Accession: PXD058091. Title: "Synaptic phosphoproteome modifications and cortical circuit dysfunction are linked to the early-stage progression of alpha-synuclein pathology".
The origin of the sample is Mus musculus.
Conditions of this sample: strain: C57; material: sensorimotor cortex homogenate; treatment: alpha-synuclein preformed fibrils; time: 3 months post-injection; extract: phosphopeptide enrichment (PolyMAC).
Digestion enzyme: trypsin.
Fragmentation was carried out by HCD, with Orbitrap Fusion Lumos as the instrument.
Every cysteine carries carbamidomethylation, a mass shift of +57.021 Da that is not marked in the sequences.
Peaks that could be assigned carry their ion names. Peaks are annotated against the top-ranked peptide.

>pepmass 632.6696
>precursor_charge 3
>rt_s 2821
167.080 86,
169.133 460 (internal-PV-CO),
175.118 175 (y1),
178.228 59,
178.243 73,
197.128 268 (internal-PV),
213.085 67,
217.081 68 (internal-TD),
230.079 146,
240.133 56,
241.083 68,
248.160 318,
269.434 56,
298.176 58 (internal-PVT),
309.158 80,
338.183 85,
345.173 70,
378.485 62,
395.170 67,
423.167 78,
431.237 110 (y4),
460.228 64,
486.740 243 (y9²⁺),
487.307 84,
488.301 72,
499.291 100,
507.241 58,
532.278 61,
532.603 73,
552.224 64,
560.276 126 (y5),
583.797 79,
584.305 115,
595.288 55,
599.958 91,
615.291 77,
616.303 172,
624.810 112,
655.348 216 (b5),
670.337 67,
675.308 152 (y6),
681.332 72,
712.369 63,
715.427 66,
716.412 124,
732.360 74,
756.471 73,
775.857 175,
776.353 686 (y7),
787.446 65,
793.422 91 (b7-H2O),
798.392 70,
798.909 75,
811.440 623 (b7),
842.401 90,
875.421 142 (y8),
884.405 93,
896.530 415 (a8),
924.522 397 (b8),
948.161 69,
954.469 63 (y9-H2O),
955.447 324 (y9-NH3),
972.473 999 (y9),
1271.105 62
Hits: {"QRELQVGIPVTDEAGQR": "98%"}
PTMs: none
Share of listed intensity explained: 59%
Bonds covered: 9 of 16
Species: Mus musculus
Observed mass: 1894.987 Da